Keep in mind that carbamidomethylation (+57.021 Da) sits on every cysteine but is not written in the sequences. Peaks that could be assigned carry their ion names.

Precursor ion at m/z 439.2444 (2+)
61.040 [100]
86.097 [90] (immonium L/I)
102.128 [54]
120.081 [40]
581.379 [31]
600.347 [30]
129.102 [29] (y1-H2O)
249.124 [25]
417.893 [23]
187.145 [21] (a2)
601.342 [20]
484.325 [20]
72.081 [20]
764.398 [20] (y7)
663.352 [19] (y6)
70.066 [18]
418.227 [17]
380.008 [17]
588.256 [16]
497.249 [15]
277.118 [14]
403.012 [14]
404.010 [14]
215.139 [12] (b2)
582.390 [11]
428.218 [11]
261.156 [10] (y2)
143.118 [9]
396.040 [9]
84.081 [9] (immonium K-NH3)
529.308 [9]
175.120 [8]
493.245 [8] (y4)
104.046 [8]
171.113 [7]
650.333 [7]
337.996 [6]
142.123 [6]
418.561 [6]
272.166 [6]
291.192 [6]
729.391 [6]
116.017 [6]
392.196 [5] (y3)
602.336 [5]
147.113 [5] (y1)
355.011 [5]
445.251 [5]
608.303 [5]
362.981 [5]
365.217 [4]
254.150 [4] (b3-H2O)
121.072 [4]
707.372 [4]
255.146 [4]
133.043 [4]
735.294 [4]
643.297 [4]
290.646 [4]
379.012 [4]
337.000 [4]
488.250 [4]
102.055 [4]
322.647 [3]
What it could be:
* ITGITMNK (0.99)
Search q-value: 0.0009 | Residues the ladder does not order: G3-I4

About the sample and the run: Cleavage enzyme: trypsin. Instrument used: Q Exactive.